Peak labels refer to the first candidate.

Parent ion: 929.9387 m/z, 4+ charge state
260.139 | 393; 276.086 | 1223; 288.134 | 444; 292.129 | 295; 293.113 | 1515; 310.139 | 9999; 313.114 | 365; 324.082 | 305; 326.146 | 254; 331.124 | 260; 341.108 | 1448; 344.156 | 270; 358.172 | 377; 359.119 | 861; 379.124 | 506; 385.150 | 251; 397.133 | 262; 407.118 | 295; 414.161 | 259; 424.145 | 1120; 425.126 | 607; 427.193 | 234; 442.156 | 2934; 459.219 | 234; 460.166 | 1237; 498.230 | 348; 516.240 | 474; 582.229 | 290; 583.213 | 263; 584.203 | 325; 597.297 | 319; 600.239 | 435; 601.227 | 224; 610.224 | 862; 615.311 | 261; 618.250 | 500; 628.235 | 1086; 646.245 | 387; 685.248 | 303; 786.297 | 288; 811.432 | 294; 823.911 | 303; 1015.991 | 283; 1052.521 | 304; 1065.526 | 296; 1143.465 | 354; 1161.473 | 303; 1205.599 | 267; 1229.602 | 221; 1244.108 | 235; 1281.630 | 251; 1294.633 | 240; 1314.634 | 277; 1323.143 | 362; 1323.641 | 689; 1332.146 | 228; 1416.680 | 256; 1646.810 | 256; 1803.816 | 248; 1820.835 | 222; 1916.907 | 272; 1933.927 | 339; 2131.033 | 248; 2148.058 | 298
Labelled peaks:
310.139  y2
359.119  b3
460.166  b4
646.245  b5
1161.473  b11
292.129  y2-H2O
293.113  y2-NH3
341.108  b3-H2O
442.156  b4-H2O
628.235  b5-H2O
786.297  b7-H2O
1143.465  b11-H2O
331.124  a3
618.250  a5
260.139  int TW-CO
288.134  int TW
326.146  int TQN-H2O
344.156  int TQN
358.172  int GSNV
Peptide: ENDTWGTGSNVVTILQNEKGEDKANYTQNTVYQ
Certainty: tentative

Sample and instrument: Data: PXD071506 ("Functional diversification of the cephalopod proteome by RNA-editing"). The study's record names Homo sapiens and Doryteuthis pealeii. The study examines how extensive ADAR-mediated RNA editing (protein recoding) in the squid Doryteuthis pealeii reshapes the proteome, covering protein abundance, stability, subcellular localization, post-translational modifications and enzyme activity. It uses multi-protease abundance proteomics, phosphoproteomics and solvent-shift assays, with follow-up functional work on edited variants of the E3 ligase MARCHF5. Multi-protease digestion for abundance proteomics, phosphopeptide enrichment, and solvent-shift protein stability assays; LC-MS/MS on an Orbitrap Exploris 480. Peptides were produced with trypsin as the protease. Note that the data were acquired on Orbitrap Exploris 480 with HCD fragmentation.